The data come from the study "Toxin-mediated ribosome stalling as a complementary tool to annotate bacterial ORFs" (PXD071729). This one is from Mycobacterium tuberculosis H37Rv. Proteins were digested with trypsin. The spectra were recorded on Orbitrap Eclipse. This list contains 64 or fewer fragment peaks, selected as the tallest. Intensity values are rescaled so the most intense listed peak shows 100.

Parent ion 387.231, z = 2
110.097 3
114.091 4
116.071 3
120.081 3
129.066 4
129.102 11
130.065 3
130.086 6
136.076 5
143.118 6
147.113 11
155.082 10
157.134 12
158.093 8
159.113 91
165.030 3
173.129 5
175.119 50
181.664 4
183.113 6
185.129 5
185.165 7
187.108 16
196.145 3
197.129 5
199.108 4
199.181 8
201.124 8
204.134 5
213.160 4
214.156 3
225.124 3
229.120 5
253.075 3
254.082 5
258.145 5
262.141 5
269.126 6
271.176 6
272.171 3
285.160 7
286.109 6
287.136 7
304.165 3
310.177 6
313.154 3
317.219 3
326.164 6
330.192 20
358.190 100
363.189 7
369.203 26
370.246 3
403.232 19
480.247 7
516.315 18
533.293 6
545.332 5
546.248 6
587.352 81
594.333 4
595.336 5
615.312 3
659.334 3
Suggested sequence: SVAIVER, 98%
Calculated mass: 772.4443 Da
Share of listed intensity explained: 48%
Bond coverage: 5 of 6
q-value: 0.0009
Source protein: Probable soluble pyridine nucleotide transhydrogenase (sthA, P9WHH5)
Location: 28-34
Order not shown by the fragments: S1-V2
Annotation:
110.097 3 ?
114.091 4 ?
116.071 3 ?
120.081 3 ?
129.066 4 ?
129.102 11 ?
130.065 3 ?
130.086 6 ?
136.076 5 ?
143.118 6 ?
147.113 11 ?
155.082 10 ?
157.134 12 int(AI-28)
158.093 8 y1-17
159.113 91 a2
165.030 3 ?
173.129 5 ?
175.119 50 y1
181.664 4 ?
183.113 6 ?
185.129 5 int(AI)
185.165 7 int(IV-28)
187.108 16 b2
196.145 3 ?
197.129 5 ?
199.108 4 ?
199.181 8 ?
201.124 8 int(VE-28)
204.134 5 ?
213.160 4 int(IV)
214.156 3 ?
225.124 3 ?
229.120 5 int(VE)
253.075 3 ?
254.082 5 ?
258.145 5 b3
262.141 5 ?
269.126 6 ?
271.176 6 ?
272.171 3 ?
285.160 7 ?
286.109 6 ?
287.136 7 y2-17
304.165 3 y2
310.177 6 ?
313.154 3 ?
317.219 3 ?
326.164 6 ?
330.192 20 ?
358.190 100 ?
363.189 7 ?
369.203 26 ?
370.246 3 ?
403.232 19 y3
480.247 7 ?
516.315 18 y4
533.293 6 ?
545.332 5 ?
546.248 6 ?
587.352 81 y5
594.333 4 ?
595.336 5 ?
615.312 3 ?
659.334 3 ?